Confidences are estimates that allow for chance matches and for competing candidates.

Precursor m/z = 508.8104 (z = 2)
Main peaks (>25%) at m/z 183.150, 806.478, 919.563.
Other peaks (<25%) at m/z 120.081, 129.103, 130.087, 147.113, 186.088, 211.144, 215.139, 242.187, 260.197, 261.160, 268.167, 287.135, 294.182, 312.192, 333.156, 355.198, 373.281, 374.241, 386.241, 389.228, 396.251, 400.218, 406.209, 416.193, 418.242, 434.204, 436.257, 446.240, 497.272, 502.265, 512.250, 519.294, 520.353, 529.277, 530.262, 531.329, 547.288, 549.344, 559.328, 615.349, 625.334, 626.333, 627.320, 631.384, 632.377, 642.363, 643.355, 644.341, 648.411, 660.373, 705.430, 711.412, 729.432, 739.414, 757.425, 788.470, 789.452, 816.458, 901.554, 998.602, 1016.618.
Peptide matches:
* PITGQFLLK (confidence 0.99)
Molecular formula: C49H81N11O12 | Precursor mass error: -0.4 ppm | Explained intensity: 81% | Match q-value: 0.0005 | Protein match: Protein 4.1 homolog isoform X1 (LOC113494423, A0A7E5VJS5) | Taxon: Trichoplusia ni | Neutral mass: 1015.606 Da | Termini: one end was not made by the enzyme | Order taken from the database: none
Marked peaks: immonium F = 120.081, y1-H2O = 129.103, y1-NH3 = 130.087, y1 = 147.113, a2 = 183.150, internal-GQ = 186.088, b2 = 211.144, internal-IT = 215.139, y2-H2O = 242.187, y2 = 260.197, internal-FL = 261.160, internal-TGQ = 287.135, b3-H2O = 294.182, b3 = 312.192, internal-GQF = 333.156, y3 = 373.281, internal-FLL = 374.241, internal-ITGQ = 400.218, internal-TGQF = 434.204, internal-GQFL = 446.240, b5 = 497.272, y4 = 520.353, b6-H2O = 626.333, b6-NH3 = 627.320, y5-NH3 = 631.384, b6 = 644.341, y5 = 648.411, y6 = 705.430, a7 = 729.432, b7-H2O = 739.414, b7 = 757.425, y7-H2O = 788.470, y7-NH3 = 789.452, y7 = 806.478, y8-H2O = 901.554, y8 = 919.563, precursor = 1016.618

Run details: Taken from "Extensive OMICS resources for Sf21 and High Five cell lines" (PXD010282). Species listed for the study: Spodoptera frugiperda and Trichoplusia ni. Experimental condition: strain: High Five; material: cells; extract: tryptic peptides, high pH reversed-phase prefractionated; method: MaxQuant Andromeda peak list, HCD FTMS. Digestion of the proteins employed trypsin. Where isotope peaks gave a fragment's charge, it was converted to its singly charged m/z.